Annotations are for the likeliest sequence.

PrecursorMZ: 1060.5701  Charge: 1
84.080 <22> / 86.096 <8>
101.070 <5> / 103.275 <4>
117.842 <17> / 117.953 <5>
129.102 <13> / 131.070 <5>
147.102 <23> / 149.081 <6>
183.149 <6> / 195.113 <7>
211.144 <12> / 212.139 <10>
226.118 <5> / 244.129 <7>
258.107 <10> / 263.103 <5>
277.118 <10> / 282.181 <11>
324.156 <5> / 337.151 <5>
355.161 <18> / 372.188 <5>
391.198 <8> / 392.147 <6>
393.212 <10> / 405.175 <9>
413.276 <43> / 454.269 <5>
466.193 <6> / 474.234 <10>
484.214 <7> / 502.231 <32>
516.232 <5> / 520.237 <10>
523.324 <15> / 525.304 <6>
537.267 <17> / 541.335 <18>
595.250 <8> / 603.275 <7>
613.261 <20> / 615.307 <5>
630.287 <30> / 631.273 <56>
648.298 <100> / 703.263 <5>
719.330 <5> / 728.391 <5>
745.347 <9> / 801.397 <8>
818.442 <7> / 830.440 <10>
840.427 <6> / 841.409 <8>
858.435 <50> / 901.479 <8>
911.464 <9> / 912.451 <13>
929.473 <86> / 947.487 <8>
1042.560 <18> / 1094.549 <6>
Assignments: y4 = 413.276, y5 = 541.335, b2 = 244.129, b3 = 391.198, b4 = 520.237, b5 = 648.298, b6 = 745.347, b7 = 858.435, b8 = 929.473, b4-H2O = 502.231, b5-H2O = 630.287, b5-NH3 = 631.273, b7-H2O = 840.427, b7-NH3 = 841.409, b8-H2O = 911.464, b8-NH3 = 912.451, a7 = 830.440, a8 = 901.479, p-H2O = 1042.560, internal PL-CO = 183.149, internal PL = 211.144, internal QP = 226.118, internal EQ = 258.107, internal DF = 263.103, internal FE = 277.118, internal PLA = 282.181, internal EQP-H2O = 337.151, internal EQP = 355.161, internal DFE = 392.147, internal FEQ = 405.175, imm K-NH3 = 84.080, imm L/I = 86.096, imm Q = 101.070
Candidate: KDFEQPLAI
Conf.: confident
Other contenders: none
Mods: none | Elemental formula: C49H77N11O15 | Calculated mass: 1059.5601 Da | Error: +2.6 ppm | Bonds covered: 7 of 8 | Protein: PDZ and LIM domain protein 1 (PDLIM1, O00151) | Position in protein: 22-30 | Order not fixed by the main ion series: K1-D2

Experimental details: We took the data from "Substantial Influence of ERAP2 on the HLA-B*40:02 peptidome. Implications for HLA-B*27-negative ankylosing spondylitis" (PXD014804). The analysed material came from Homo sapiens. Recorded for this sample: strain: HMy2.C1R transfected with HLA-B*40:02; material: B lymphoblastoid cells; extract: HLA class I-bound peptides (W6/32 immunoaffinity, acid elution). The experiment did not involve protease digestion of the sample. Fragmentation: HCD; instrument: Q Exactive.